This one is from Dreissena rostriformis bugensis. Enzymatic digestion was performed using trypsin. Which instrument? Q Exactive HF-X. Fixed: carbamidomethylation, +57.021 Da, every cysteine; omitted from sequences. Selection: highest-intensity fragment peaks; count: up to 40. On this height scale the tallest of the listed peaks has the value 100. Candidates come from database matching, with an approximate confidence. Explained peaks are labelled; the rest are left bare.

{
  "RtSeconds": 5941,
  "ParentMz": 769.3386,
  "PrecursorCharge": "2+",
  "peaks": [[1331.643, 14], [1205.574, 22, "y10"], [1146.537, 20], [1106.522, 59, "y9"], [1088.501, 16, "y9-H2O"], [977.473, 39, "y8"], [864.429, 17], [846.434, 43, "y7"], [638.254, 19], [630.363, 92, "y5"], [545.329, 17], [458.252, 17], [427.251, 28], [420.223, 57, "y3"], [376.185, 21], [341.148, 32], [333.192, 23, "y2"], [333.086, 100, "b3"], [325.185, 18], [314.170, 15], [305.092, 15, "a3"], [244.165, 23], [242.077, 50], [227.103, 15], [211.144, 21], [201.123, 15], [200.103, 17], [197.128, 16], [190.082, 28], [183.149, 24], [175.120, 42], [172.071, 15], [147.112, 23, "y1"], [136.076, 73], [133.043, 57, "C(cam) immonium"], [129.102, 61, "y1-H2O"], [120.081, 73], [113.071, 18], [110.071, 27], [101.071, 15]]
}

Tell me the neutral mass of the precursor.
(m/z − 1.00728) × 2 = 1536.663 Da.

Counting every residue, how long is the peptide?
13 residues in total.

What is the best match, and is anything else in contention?
DGCVEMSEPISWK - 0.99

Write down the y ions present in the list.
y1, y2, y3, y5, y7, y8, y9 and y10.